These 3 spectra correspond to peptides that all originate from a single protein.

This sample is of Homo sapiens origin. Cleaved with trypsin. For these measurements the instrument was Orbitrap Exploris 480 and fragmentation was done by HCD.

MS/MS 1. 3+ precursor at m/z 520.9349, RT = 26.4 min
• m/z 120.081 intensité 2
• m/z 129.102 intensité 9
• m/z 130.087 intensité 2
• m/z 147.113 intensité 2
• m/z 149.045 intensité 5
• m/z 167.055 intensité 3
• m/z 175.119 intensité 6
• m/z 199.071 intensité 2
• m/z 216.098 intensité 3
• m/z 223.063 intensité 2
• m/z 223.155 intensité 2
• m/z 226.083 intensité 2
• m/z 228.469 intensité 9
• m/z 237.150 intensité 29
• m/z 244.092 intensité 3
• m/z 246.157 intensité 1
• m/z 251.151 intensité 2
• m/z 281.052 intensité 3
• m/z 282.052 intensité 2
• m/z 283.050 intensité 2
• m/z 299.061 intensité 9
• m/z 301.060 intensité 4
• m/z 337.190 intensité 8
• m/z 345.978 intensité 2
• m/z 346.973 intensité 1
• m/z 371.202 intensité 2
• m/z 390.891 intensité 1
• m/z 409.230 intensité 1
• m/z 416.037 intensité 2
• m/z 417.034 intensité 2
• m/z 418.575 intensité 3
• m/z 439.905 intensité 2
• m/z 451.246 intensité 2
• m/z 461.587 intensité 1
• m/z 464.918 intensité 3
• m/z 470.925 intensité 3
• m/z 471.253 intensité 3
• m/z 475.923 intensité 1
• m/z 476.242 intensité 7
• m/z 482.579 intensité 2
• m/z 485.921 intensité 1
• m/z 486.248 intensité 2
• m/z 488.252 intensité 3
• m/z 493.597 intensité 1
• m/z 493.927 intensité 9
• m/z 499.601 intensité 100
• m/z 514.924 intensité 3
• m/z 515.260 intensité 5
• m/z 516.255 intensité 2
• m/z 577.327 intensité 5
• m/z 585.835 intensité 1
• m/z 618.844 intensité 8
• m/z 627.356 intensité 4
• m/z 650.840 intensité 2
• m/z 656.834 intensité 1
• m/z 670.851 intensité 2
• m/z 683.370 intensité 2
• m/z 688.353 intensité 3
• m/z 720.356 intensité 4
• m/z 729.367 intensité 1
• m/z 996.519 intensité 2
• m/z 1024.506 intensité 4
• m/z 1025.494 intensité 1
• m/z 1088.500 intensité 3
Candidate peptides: {"NEM[+15.9949]LRVEAEARAR": "99%"}
Peaks accounted for: 175.119 y1, 216.098 a2, 226.083 b2-H2O, 237.150 y4^2, 244.092 b2, 246.157 y2, 337.190 y6^2, 390.891 y10^3, 439.905 y11^3, 451.246 y8^2, 499.601 parent-CH4SO^3, 515.260 parent-NH3^3, 577.327 y10-NH3^2, 585.835 y10^2, 650.840 y11-NH3^2, 1024.506 b9-CH4SO, 1088.500 b9

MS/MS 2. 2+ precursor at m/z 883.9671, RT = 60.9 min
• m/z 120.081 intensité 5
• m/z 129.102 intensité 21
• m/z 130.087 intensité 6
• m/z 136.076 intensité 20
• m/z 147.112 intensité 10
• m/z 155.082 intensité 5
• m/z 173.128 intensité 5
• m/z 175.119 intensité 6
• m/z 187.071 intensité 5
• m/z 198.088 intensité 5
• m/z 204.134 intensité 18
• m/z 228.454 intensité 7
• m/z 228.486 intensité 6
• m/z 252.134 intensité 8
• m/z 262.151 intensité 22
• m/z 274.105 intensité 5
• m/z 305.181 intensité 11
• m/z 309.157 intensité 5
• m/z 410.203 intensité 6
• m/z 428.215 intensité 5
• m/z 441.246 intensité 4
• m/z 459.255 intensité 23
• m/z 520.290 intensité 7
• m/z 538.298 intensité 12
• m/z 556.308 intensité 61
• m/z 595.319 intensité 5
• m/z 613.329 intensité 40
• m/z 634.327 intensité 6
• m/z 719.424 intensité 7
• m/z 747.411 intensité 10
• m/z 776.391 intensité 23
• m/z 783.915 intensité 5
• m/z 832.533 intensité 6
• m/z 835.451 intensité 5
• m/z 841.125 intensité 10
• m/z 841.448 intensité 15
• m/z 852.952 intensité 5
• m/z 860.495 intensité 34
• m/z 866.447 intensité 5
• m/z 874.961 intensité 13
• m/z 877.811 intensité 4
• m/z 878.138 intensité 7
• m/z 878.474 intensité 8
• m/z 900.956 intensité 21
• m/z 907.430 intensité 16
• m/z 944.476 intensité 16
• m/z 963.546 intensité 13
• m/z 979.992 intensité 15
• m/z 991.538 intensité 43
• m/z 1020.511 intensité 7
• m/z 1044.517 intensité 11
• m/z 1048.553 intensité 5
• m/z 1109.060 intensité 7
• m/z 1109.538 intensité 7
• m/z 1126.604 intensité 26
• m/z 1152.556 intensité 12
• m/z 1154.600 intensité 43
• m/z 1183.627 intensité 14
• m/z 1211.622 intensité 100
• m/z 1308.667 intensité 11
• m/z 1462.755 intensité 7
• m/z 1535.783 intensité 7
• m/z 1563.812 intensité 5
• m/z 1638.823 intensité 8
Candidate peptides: {"SLYRNILMYGPPGTGK": "99%"}
Peaks accounted for: 129.102 y1-H2O, 130.087 y1-NH3, 136.076 immonium Y, 147.112 y1, 155.082 GP internal, 173.128 a2, 204.134 y2, 252.134 GPP internal, 305.181 y3, 309.157 GPPG internal, 410.203 PPGTG internal, 441.246 y5-H2O, 459.255 y5, 520.290 b4, 538.298 y6-H2O, 556.308 y6, 595.319 y7-H2O, 613.329 y7, 634.327 b5, 747.411 b6, 776.391 y8, 783.915 y14^2, 860.495 b7, 874.961 parent-H2O^2, 907.430 y9, 963.546 a8, 991.538 b8, 1020.511 y10, 1126.604 a9, 1154.600 b9, 1183.627 a10, 1211.622 b10, 1308.667 b11, 1462.755 b13, 1563.812 b14

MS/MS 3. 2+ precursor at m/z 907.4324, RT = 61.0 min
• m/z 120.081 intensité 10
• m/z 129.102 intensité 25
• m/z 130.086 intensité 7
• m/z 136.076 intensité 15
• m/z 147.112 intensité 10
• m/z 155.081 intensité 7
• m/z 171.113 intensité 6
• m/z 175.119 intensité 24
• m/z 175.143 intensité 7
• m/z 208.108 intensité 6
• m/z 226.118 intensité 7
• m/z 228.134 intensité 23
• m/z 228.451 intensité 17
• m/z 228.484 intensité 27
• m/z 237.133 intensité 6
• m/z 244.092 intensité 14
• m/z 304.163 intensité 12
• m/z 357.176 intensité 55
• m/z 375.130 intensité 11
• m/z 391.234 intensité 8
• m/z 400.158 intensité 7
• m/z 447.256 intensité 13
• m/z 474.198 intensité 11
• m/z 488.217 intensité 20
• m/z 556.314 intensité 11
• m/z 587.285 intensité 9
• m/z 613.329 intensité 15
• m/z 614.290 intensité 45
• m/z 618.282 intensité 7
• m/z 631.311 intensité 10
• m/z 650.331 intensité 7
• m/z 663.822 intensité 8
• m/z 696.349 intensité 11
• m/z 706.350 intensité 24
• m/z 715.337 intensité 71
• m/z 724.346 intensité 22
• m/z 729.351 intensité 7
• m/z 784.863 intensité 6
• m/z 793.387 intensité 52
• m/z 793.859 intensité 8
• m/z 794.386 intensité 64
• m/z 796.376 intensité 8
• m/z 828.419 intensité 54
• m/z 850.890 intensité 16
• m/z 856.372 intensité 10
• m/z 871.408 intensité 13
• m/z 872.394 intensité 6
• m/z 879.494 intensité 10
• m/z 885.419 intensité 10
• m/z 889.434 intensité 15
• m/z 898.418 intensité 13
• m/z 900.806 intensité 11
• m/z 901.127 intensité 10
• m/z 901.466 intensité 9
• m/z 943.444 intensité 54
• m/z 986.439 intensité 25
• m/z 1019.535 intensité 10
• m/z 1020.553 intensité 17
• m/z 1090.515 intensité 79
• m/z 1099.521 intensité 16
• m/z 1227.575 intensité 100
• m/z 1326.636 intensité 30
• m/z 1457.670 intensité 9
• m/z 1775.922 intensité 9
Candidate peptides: {"INEMVHFDLPGQEER": "99%"}
Peaks accounted for: 120.081 immonium F, 155.081 PG internal, 175.119 y1, 228.134 b2, 237.133 VH internal, 244.092 NE internal, 304.163 y2, 357.176 b3, 375.130 NEM internal, 400.158 HFD internal, 474.198 NEMV internal, 488.217 b4, 587.285 b5, 614.290 y10^2, 618.282 y5, 663.822 y11^2, 696.349 a6, 715.337 y6, 724.346 b6, 729.351 y12^2, 784.863 y13-H2O^2, 793.859 y13^2, 828.419 y7, 850.890 y14^2, 871.408 b7, 898.418 parent-H2O^2, 943.444 y8, 986.439 b8, 1090.515 y9, 1099.521 b9, 1227.575 y10, 1326.636 y11, 1457.670 y12

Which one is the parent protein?
ATPase family AAA domain-containing protein 3A (ATAD3A, Q9NVI7).

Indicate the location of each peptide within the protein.
NEMLRVEAEARAR (184-196), SLYRNILMYGPPGTGK (343-358), INEMVHFDLPGQEER (467-481).

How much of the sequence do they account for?
In residues: 44 of 586, or 8%.